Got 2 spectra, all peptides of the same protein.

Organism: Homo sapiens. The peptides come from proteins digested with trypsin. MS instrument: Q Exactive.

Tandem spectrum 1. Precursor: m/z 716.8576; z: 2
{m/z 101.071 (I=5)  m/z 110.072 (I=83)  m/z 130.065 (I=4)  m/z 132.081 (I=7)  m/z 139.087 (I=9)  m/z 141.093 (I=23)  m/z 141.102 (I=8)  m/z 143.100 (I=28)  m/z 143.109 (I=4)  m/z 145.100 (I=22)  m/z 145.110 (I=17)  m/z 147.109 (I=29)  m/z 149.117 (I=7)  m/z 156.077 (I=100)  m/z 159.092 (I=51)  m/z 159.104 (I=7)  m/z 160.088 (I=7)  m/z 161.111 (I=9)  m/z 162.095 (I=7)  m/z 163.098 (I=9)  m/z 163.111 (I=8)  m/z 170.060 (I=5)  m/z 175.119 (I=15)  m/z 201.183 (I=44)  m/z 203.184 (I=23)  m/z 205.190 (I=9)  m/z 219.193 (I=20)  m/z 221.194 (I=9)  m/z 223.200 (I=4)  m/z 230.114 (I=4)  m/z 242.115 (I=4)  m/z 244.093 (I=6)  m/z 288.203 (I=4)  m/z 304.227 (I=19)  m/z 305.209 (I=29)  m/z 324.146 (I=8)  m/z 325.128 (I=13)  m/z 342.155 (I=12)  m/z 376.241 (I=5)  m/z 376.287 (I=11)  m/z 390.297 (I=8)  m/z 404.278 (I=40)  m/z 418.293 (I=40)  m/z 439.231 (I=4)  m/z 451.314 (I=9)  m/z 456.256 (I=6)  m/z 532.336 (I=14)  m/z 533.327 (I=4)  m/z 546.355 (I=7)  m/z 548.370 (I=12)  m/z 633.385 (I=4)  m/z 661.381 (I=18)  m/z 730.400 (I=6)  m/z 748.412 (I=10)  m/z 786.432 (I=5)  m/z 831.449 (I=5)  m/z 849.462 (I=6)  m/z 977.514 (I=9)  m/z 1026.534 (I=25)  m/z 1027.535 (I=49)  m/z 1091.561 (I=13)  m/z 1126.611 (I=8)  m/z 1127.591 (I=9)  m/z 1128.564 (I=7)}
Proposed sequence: [+304.2054]-INESTQNWH
Posterior probability: 0.99
Peak annotations:
101.071,Imm-Q
110.072,Imm-H
156.077,y(1)
159.092,Imm-W
305.209,intact tag
324.146,y(2)-H2O
342.155,y(2)
390.297,a(1)
418.293,b(1)
532.336,b(2)
633.385,a(3)
661.381,b(3)
730.400,b(4)-H2O
748.412,b(4)
831.449,b(5)-H2O
849.462,b(5)
977.514,b(6)
1091.561,b(7)

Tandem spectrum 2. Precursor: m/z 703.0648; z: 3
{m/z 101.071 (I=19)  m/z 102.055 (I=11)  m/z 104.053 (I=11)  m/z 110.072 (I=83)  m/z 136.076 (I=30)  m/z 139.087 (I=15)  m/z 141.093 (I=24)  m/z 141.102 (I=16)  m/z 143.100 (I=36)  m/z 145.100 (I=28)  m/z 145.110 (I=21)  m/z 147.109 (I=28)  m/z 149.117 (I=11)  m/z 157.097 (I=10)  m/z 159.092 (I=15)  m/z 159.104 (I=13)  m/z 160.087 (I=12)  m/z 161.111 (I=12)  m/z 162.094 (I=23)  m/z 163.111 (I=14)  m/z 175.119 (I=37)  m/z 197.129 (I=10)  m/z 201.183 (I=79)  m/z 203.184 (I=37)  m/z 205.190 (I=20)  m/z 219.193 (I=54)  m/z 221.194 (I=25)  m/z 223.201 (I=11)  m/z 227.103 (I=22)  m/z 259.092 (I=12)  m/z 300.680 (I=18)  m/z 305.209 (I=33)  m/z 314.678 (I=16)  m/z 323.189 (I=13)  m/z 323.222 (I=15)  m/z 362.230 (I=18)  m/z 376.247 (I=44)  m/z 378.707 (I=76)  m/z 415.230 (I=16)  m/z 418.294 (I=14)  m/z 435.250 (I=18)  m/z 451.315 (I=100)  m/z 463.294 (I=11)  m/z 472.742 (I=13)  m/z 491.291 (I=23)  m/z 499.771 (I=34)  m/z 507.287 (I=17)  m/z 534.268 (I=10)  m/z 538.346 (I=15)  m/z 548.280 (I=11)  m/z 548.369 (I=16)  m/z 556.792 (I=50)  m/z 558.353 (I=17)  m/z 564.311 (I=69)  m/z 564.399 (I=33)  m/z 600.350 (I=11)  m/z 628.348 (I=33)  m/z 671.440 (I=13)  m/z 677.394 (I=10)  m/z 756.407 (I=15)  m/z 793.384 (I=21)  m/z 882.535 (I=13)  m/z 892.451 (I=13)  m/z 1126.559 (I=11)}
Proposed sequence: [+304.2054]-WHQLENIGNFIK[+304.2054]
Posterior probability: 0.99
Peak annotations:
101.071,Imm-Q
102.055,Imm-E
110.072,Imm-H
159.092,Imm-W
305.209,intact tag
314.678,b(2)(2+)
378.707,b(3)(2+)
435.250,b(4)(2+)
451.315,y(1)
463.294,a(1)
491.291,b(1)
499.771,b(5)(2+)
548.280,b(6)-NH3(2+)
556.792,b(6)(2+)
564.399,y(2)
600.350,a(2)
628.348,b(2)
756.407,b(3)
882.535,y(5)

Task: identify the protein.
Calponin-1 (CNN1, P51911).

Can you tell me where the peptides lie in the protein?
INESTQNWH (75-83), WHQLENIGNFIK (82-93).

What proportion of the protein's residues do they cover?
19 out of 297 residues (6%).